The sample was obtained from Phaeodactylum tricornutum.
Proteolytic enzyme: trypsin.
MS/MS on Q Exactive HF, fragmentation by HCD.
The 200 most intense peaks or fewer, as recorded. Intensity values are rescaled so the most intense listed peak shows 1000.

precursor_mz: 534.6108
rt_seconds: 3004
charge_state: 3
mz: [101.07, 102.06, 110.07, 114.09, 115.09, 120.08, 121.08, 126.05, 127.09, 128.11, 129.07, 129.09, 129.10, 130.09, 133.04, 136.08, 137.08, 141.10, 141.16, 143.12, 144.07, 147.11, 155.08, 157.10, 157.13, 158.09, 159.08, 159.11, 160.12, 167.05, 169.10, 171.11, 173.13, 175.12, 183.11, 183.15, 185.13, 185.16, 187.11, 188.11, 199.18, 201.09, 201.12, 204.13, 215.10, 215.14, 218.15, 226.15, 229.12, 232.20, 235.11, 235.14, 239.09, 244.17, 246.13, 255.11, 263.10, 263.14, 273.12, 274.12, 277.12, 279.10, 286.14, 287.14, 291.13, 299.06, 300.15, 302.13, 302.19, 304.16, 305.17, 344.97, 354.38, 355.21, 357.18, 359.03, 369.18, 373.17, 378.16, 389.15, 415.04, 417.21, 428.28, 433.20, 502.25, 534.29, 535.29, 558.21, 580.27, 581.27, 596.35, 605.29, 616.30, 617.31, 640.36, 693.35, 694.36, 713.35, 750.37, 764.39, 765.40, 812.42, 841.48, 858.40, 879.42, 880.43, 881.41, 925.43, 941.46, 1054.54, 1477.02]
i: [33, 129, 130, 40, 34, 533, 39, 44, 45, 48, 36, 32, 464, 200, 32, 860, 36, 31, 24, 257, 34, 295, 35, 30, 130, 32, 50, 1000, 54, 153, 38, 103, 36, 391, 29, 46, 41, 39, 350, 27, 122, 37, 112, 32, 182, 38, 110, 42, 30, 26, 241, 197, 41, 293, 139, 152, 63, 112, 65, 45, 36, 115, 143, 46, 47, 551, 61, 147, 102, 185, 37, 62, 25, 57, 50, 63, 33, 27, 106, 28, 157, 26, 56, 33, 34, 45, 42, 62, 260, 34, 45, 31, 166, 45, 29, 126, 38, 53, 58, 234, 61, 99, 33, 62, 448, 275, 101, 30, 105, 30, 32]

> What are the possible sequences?
VYDVAIESELQHAK
Reliability: firm, 99%
Next best: none close

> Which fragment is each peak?
101.07: immonium Q
102.06: immonium E
110.07: immonium H
129.10: y1-H2O+
130.09: y1-NH3+
136.08: immonium Y
137.08: immonium Y 13C
147.11: y1+
201.12: y2-NH3+
218.15: y2+
235.14: a2+
263.14: b2+
286.14: int. DVA
355.21: y3+
378.16: b3+
596.35: y5+
812.42: y7+
941.46: y8+
1054.54: y9+

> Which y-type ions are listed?
y1, y2, y3, y5, y7, y8 and y9.